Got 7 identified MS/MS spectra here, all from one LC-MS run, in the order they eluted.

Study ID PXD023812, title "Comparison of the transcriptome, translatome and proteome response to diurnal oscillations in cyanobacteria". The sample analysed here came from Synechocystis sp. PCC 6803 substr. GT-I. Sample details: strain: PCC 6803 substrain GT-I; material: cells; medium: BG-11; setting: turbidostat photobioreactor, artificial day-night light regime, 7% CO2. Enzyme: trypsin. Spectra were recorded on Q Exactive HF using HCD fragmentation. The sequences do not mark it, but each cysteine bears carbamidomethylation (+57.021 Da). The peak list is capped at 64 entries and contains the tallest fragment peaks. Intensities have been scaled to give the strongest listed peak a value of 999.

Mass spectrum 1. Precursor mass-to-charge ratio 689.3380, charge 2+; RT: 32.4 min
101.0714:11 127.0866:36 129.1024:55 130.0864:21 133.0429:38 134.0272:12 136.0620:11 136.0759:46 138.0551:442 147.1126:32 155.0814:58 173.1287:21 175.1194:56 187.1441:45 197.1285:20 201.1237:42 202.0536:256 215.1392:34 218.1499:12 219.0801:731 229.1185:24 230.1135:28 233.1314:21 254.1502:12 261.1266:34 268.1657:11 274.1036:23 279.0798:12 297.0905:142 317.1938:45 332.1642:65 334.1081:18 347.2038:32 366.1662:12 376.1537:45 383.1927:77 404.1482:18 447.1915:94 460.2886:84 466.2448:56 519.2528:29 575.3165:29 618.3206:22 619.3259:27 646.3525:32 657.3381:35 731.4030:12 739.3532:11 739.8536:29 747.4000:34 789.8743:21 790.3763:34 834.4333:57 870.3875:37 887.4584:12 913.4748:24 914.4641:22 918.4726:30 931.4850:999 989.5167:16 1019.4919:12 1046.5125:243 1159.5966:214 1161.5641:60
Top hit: AM[Oxidation]IDPSTADITAR (99%)
Theoretical neutral mass: 1376.6606 Da; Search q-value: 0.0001
Fragment annotation: b2-CH4SO = 155.0814 | y1 = 175.1194 | int. IT-CO = 187.1441 | int. IT-H2O = 197.1285 | int. ID-CO = 201.1237 | int. IT = 215.1392 | b2 = 219.0801 | int. ID = 229.1185 | int. M[Oxidation]I-CO = 233.1314 | int. M[Oxidation]I = 261.1266 | b3-CH4SO = 268.1657 | b3 = 332.1642 | y3 = 347.2038 | int. M[Oxidation]ID = 376.1537 | b4-CH4SO = 383.1927 | b4 = 447.1915 | y4 = 460.2886 | y9++ = 466.2448 | y5 = 575.3165 | y6 = 646.3525 | p-CH4SO++ = 657.3381 | y7 = 747.4000 | y8 = 834.4333 | y9-H2O = 913.4748 | y9-NH3 = 914.4641 | y9 = 931.4850 | y10 = 1046.5125 | y11 = 1159.5966

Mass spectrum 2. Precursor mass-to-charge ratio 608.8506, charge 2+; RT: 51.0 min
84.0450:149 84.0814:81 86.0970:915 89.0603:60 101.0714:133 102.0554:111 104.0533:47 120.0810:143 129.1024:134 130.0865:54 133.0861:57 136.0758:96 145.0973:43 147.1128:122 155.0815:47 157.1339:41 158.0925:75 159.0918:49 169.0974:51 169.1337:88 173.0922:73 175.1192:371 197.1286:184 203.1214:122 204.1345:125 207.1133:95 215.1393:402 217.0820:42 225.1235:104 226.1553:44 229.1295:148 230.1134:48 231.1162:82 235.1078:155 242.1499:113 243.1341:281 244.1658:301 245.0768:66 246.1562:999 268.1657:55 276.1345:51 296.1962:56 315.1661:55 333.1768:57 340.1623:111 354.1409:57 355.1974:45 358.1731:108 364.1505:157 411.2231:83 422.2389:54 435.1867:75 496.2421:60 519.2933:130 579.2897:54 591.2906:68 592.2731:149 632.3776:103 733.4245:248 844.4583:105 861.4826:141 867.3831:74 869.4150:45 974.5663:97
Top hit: ELLQTIFQPK (99%)
Theoretical neutral mass: 1215.6863 Da; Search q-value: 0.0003
Fragment annotation: Imm-E-H2O = 84.0450 | Imm-K-NH3 = 84.0814 | Imm-L/I = 86.0970 | Imm-Q = 101.0714 | a1 = 102.0554 | Imm-F = 120.0810 | y1-H2O = 129.1024 | y1-NH3 = 130.0865 | y1 = 147.1128 | a2 = 215.1393 | b2-H2O = 225.1235 | y2-H2O = 226.1553 | b2 = 243.1341 | y2 = 244.1658 | y3-NH3 = 355.1974 | y7-H2O++ = 422.2389 | y4 = 519.2933 | y5 = 632.3776 | y6 = 733.4245 | y7-NH3 = 844.4583 | y7 = 861.4826 | y8 = 974.5663

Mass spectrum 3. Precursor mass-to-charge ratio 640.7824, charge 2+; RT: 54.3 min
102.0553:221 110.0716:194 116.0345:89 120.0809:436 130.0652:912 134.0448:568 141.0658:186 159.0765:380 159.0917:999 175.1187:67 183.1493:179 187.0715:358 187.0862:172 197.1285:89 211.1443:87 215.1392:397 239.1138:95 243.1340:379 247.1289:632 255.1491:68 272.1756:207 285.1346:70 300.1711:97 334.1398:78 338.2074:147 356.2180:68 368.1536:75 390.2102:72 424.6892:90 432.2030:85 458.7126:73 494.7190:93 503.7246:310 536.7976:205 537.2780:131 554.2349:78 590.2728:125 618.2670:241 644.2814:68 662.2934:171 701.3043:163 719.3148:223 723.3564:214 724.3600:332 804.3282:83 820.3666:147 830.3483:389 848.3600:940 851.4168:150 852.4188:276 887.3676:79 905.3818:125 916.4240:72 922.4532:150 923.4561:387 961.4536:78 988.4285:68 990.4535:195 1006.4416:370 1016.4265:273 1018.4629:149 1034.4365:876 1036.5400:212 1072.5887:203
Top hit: GEFFHTEWLD (99%)
Theoretical neutral mass: 1279.5510 Da; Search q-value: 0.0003
Fragment annotation: Imm-E = 102.0553 | Imm-H = 110.0716 | y1-H2O = 116.0345 | Imm-F = 120.0809 | y1 = 134.0448 | a2 = 159.0765 | Imm-W = 159.0917 | b2 = 187.0715 | int. HT = 239.1138 | y2 = 247.1289 | int. WL-CO = 272.1756 | int. FH = 285.1346 | int. WL = 300.1711 | b3 = 334.1398 | int. HTE = 368.1536 | int. FFH = 432.2030 | int. HTEW = 554.2349 | a5 = 590.2728 | b5 = 618.2670 | b6-H2O = 701.3043 | b6 = 719.3148 | a7 = 820.3666 | b7-H2O = 830.3483 | b7 = 848.3600 | a8 = 1006.4416 | b8-H2O = 1016.4265 | b8 = 1034.4365

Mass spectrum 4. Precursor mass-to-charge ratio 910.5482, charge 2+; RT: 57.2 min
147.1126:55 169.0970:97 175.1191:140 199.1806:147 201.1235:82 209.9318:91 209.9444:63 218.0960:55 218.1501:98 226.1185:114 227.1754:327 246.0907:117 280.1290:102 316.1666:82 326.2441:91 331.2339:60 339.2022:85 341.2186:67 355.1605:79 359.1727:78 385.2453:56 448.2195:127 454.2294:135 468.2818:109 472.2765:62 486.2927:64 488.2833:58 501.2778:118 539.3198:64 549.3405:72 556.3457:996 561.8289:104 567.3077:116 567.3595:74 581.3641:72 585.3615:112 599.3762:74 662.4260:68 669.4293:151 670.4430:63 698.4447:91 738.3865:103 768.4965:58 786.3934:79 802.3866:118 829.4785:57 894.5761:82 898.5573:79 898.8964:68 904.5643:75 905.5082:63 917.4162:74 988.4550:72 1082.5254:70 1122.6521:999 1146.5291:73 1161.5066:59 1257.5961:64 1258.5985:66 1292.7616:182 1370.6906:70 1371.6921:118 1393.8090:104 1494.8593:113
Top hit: LLVTTGLPEQVIPQIAK (99%)
Theoretical neutral mass: 1819.0819 Da; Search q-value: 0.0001
Fragment annotation: y1 = 147.1126 | a2 = 199.1806 | y2-NH3 = 201.1235 | y2 = 218.1501 | int. PQ = 226.1185 | b2 = 227.1754 | b3 = 326.2441 | y3 = 331.2339 | int. IPQ = 339.2022 | int. QVI = 341.2186 | int. PEQ = 355.1605 | int. PEQV = 454.2294 | y5-NH3 = 539.3198 | y5 = 556.3457 | y10++ = 561.8289 | b6 = 585.3615 | y6 = 669.4293 | b7 = 698.4447 | y7 = 768.4965 | y10 = 1122.6521 | y12 = 1292.7616 | y13 = 1393.8090 | y14 = 1494.8593

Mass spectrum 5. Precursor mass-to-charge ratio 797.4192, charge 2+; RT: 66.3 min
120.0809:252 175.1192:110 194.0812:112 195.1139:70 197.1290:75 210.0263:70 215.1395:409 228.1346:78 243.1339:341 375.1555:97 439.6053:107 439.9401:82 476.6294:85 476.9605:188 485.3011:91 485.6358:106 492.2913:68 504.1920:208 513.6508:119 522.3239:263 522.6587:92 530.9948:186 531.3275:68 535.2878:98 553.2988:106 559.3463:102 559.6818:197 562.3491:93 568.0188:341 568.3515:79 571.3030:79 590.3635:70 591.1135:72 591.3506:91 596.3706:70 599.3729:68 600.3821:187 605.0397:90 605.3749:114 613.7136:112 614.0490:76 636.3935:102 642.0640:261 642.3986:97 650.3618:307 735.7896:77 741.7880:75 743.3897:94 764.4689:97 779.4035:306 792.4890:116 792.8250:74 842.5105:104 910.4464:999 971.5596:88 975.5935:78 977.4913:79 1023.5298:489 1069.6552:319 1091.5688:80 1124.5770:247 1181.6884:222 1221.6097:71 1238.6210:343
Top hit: ELLNTIMESAGFLR (99%)
Theoretical neutral mass: 1592.8232 Da; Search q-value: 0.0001
Fragment annotation: Imm-F = 120.0809 | y1 = 175.1192 | a2 = 215.1395 | int. LN = 228.1346 | b2 = 243.1339 | y4 = 492.2913 | b5-H2O = 553.2988 | b5 = 571.3030 | y6 = 650.3618 | y7 = 779.4035 | y8 = 910.4464 | y9 = 1023.5298 | y10 = 1124.5770 | y11 = 1238.6210

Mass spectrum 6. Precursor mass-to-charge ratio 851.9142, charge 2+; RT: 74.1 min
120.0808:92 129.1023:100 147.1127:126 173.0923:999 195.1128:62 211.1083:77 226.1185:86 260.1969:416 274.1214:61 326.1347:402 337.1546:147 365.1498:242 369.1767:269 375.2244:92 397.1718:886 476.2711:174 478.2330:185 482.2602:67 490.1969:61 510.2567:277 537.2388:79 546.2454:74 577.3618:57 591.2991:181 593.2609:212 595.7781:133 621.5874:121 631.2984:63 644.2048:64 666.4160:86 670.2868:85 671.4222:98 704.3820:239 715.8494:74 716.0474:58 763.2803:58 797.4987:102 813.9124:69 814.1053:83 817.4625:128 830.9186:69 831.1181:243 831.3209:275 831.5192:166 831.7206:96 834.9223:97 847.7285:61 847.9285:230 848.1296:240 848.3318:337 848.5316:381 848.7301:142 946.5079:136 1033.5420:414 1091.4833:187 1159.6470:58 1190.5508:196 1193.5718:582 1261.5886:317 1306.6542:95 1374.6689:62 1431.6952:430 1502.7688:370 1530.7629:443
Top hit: [Gln->pyro-Glu]-QVDALCSEILDSLEK (95%)
Theoretical neutral mass: 1701.8131 Da; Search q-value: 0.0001
Fragment annotation: y1-H2O = 129.1023 | y1 = 147.1127 | b2 = 211.1083 | b3 = 326.1347 | a4 = 369.1767 | b4 = 397.1718 | y4 = 476.2711 | a5 = 482.2602 | int. LCSE = 490.1969 | b5 = 510.2567 | y5 = 591.2991 | b6 = 670.2868 | y6 = 704.3820 | y7 = 817.4625 | y8 = 946.5079 | y9 = 1033.5420 | y10 = 1193.5718 | y11 = 1306.6542

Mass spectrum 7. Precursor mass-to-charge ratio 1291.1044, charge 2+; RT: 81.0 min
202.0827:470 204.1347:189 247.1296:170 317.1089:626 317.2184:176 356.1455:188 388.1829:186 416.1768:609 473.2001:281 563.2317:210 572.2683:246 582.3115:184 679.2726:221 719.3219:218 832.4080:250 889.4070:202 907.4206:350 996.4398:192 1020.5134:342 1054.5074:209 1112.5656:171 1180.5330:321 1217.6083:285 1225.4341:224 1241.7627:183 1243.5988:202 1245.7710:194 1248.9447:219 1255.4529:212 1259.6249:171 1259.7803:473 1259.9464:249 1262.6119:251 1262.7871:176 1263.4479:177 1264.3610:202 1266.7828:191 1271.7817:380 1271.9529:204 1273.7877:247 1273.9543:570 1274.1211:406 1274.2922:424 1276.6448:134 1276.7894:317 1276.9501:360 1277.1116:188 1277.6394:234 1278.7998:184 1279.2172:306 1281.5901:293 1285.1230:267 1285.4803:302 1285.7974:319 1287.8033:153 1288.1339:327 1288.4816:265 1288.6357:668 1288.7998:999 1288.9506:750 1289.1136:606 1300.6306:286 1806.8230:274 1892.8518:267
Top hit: EFGFESPILCTPEELLGVNSDVE (90%)
Theoretical neutral mass: 2580.1942 Da; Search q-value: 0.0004
Fragment annotation: y2 = 247.1296 | y5 = 563.2317 | b6-H2O = 679.2726 | y7 = 719.3219 | y8 = 832.4080 | b8-H2O = 889.4070 | b8 = 907.4206 | b9 = 1020.5134 | b10 = 1180.5330 | b11 = 1281.5901 | y12 = 1300.6306